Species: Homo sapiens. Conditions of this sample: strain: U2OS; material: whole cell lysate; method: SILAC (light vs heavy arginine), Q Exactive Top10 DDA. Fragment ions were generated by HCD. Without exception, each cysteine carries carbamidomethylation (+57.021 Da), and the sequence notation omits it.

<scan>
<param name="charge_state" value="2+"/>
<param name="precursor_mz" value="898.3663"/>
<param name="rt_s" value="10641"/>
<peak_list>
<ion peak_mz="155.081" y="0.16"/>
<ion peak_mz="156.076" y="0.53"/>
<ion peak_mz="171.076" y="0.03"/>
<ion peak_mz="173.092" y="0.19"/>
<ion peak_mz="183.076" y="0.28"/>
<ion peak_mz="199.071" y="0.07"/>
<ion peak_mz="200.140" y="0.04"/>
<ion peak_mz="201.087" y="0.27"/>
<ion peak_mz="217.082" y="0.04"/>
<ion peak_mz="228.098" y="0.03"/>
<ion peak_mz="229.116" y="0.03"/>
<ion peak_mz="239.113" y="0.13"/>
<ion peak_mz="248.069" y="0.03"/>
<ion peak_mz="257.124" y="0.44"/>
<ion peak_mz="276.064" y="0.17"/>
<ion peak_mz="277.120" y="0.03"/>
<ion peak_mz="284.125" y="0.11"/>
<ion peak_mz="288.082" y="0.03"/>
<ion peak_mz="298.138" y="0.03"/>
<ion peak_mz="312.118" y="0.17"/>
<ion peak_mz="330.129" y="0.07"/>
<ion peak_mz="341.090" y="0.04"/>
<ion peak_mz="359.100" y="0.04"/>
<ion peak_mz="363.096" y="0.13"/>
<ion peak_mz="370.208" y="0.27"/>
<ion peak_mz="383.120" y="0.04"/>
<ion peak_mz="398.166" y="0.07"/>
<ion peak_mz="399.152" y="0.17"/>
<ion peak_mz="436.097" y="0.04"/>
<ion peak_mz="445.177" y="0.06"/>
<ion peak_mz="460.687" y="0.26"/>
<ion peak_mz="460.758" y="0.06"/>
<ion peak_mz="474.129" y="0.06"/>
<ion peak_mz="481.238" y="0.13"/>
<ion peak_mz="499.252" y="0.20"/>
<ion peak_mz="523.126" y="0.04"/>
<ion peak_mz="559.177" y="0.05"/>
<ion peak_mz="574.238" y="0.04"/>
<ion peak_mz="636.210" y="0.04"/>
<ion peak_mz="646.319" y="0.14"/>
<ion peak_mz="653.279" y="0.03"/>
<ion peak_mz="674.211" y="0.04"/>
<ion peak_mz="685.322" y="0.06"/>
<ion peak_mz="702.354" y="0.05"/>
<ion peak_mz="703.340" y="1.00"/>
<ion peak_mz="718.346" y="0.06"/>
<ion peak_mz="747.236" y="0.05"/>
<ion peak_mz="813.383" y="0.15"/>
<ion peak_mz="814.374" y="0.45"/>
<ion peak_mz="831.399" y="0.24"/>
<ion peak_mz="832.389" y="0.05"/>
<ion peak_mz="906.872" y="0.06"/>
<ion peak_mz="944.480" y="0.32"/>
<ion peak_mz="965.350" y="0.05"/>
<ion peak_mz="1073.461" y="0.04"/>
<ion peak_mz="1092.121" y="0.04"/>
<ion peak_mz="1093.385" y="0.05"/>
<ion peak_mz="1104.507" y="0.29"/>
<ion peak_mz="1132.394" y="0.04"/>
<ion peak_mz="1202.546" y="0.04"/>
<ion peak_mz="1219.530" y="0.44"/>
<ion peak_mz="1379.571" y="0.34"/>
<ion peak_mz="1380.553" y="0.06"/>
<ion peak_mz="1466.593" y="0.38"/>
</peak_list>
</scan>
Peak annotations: 156.08 -> y1 +H, 257.12 -> y2 +T, 370.21 -> y3 +L, 499.25 -> y4 +Q(deam), 646.32 -> y5 +F, 703.34 -> y6 +G, 831.40 -> y7 +Q, 944.48 -> y8 +L, 1104.51 -> y9 +C, 1219.53 -> y10 +D, 1379.57 -> y11 +C, 1466.59 -> y12 +S, 201.09 -> b2 +EA, 330.13 -> b3 +E, 1093.39 -> b9, 239.11 -> y2-18, 481.24 -> y4-18, 685.32 -> y6-18, 813.38 -> y7-18, 814.37 -> y7-17, 183.08 -> b2-18, 312.12 -> b3-18, 399.15 -> b4-18, 559.18 -> b5-18, 674.21 -> b6-18, 1132.39 -> b10-18, 173.09 -> a2, 199.07 -> int ES-18, 217.08 -> int ES, 248.07 -> int SC, 276.06 -> int CD, 277.12 -> int FQ(deam), 363.10 -> int SCD, 436.10 -> int CDC, 523.13 -> int SCDC
Best hit: EAESCDCLQGFQ(deam)LTH
Estimated probability: 99%
PTMs: deamidation on Q12
Elemental formula: C73H110N20O29S2
Monoisotopic mass: 1794.7189 Da
Bond coverage: 13 of 14
Order taken from the database: E1-A2